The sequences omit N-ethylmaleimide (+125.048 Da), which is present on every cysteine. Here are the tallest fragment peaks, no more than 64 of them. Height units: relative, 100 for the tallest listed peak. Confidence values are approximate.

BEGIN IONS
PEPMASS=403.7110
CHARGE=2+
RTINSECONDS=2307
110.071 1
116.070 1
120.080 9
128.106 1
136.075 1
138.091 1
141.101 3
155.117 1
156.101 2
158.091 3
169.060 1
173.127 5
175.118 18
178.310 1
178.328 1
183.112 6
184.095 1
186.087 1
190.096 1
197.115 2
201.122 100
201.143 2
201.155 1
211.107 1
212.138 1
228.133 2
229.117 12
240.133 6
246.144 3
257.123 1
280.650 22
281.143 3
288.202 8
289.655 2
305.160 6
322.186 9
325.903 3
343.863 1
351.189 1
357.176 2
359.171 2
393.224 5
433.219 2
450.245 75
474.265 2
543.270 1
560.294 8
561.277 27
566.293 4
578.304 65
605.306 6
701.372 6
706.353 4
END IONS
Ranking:
* DLQGAFR (confident)
Modified residues: none | Formula: C35H55N11O11 | Cleavages seen: 5 of 6 | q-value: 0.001 | Measured neutral mass: 805.407 Da | Order not fixed by the main ion series: D1-L2
Identified fragments: [(201.122, "a(2)"), (450.245, "y(4)"), (578.304, "y(5)"), (561.277, "y(5)-NH3"), (175.118, "y(1)"), (229.117, "b(2)"), (322.186, "y(2)"), (120.080, "immonium F"), (305.160, "y(2)-NH3"), (393.224, "y(3)"), (281.143, "y(5)-NH3(2+)"), (158.091, "y(1)-NH3"), (433.219, "y(4)-NH3"), (289.655, "y(5)(2+)"), (357.176, "b(3)"), (257.123, "int(QGA)"), (211.107, "b(2)-H2O"), (186.087, "int(QG)")]

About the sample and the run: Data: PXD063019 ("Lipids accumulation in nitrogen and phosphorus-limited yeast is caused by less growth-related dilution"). Organisms in this study: Yarrowia lipolytica and Rhodotorula toruloides. The sample: strain: IFO0880; material: cells; method: label-free data-dependent acquisition, Orbitrap Fusion Lumos. The protease here was trypsin. Fragmented by HCD.